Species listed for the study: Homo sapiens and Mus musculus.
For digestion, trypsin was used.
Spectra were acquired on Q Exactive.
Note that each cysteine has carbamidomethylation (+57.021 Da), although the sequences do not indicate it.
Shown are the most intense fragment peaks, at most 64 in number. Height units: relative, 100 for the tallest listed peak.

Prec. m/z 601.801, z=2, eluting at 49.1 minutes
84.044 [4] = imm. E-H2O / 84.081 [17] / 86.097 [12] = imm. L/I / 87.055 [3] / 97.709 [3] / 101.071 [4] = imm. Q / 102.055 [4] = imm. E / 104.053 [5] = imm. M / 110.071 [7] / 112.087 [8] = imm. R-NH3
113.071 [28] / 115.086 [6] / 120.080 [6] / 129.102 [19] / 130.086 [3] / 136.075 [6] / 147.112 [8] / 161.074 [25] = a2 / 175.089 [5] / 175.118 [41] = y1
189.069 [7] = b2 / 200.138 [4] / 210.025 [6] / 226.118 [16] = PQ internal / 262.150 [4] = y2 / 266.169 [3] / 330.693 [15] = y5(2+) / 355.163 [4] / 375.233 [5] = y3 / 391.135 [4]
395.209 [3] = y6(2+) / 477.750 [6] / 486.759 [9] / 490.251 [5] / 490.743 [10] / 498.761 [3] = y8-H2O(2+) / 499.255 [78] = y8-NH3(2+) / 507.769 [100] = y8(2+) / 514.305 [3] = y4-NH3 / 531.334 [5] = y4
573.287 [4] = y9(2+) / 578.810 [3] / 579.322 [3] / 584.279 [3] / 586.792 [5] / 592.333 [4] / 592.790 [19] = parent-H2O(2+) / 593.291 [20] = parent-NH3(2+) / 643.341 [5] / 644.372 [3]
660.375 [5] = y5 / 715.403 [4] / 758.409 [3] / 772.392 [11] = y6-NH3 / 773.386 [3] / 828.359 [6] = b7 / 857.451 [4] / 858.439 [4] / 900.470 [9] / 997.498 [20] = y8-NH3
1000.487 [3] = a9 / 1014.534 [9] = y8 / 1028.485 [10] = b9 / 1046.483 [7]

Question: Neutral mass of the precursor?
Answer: 1201.587 Da; that is (m/z − 1.00728) times 2.

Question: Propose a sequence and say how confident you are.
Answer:
  GMPQEERLSR, probability 99%

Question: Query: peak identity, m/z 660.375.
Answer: The ion observed at m/z 660.375 is y5. It represents the last 5 residues (ERLSR), charge 1+.

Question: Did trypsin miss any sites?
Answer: Uncut after R7; total 1.

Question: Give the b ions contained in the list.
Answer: b2, b7 and b9.